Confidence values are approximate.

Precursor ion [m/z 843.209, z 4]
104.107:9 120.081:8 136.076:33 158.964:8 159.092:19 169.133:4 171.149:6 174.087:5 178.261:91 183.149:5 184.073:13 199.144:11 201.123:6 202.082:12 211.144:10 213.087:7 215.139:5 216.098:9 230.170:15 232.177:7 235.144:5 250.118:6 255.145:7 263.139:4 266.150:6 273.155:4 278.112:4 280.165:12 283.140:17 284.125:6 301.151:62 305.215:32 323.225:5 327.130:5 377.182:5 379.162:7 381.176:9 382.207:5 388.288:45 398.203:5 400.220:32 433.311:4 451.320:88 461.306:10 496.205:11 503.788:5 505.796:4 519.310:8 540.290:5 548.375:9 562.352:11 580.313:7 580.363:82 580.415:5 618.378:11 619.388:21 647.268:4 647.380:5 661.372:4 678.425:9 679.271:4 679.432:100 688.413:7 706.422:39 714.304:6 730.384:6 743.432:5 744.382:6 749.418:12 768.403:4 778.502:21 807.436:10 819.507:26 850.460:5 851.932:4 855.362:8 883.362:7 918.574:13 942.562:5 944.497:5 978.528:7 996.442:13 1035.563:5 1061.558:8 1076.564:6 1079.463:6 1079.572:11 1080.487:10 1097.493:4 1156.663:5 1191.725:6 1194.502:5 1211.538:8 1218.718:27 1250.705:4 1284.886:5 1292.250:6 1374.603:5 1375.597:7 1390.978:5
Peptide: NSVVISWK[+304.2071]PPADDGGSWITNYVVEK[+304.2071]
ID confidence: high
Mods: a TMTpro tag on K8 and a TMTpro tag on K25
Chemical formula: C142[13C]14H239N33[15N]4O45
Intensity explained: 59%
Bond coverage: 9 of 24
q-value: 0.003
Taxon: Mus musculus
Neutral mass: 3368.807 Da
Residues whose order the peaks leave open: N1-S2, I5-K8, P9-I18, T19-Y21
Labelled peaks: {"136.08": "immonium Y", "159.09": "immonium W", "171.15": "internal VV-28", "174.09": "a2", "184.07": "b2-18", "199.14": "internal VV", "201.12": "internal IS", "202.08": "b2", "215.14": "internal IT", "216.10": "internal TN", "235.14": "internal YV-28", "250.12": "internal NY-28", "263.14": "internal YV", "266.15": "internal PPA", "273.16": "a3", "278.11": "internal NY", "283.14": "b3-18", "284.13": "b3-17", "301.15": "b3", "305.22": "cleaved tag", "377.18": "internal NYV", "379.16": "internal TNY", "381.18": "internal PPAD", "382.21": "b4-18", "400.22": "b4", "433.31": "y1-18", "451.32": "y1", "496.21": "internal PPADD", "562.35": "y2-18", "580.36": "y2", "619.39": "internal WK[+304.2071]", "679.43": "y3", "688.41": "internal SWK[+304.2071]-18", "706.42": "internal SWK[+304.2071]", "768.40": "b7-18", "778.50": "y4", "819.51": "internal ISWK[+304.2071]", "1156.66": "y7", "1218.72": "b8"}

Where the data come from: Species of origin: Mus musculus. Conditions of this sample: material: heart. Proteolysis: trypsin. Data were collected with HCD fragmentation on Orbitrap Fusion Lumos.